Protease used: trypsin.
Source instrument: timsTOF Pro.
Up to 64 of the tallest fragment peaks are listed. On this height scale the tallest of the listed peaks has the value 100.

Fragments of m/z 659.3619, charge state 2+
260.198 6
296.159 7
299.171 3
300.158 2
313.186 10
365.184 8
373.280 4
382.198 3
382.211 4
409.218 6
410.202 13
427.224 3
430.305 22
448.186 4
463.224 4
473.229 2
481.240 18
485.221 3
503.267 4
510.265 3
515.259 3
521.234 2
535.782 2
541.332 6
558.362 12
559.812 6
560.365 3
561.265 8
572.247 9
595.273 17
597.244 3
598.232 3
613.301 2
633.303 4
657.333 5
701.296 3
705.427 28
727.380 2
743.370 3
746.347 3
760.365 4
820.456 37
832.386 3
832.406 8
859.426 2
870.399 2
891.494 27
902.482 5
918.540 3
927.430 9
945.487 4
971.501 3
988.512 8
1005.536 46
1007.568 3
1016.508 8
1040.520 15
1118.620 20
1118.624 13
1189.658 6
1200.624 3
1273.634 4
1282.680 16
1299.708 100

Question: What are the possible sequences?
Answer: QALNADFQGLIK 99%

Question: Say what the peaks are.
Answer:
260.198  y2 +IK
373.280  y3 +L
430.305  y4 +G
558.362  y5 +Q
705.427  y6 +F
820.456  y7 +D
891.494  y8 +A
1005.536  y9 +N
503.267  y9^2
1118.620  y10 +L
559.812  y10^2
1189.658  y11 +A
313.186  b3 +QAL
427.224  b4 +N
613.301  b6 +AD
760.365  b7 +F
541.332  y5-17
988.512  y9-17
296.159  b3-17
409.218  b4-18
410.202  b4-17
481.240  b5-17
595.273  b6-18
870.399  b8-18
927.430  b9-18
1040.520  b10-18
299.171  ALN internal
448.186  NADF internal

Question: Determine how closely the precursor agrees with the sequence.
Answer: Taking 659.3617 as the calculated m/z, the error equals +0.3 ppm.

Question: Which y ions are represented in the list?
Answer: y2, y3, y4, y5, y6, y7, y8, y9, y10 and y11.

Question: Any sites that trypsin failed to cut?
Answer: No, none.

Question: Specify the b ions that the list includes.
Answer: b3, b4, b6 and b7.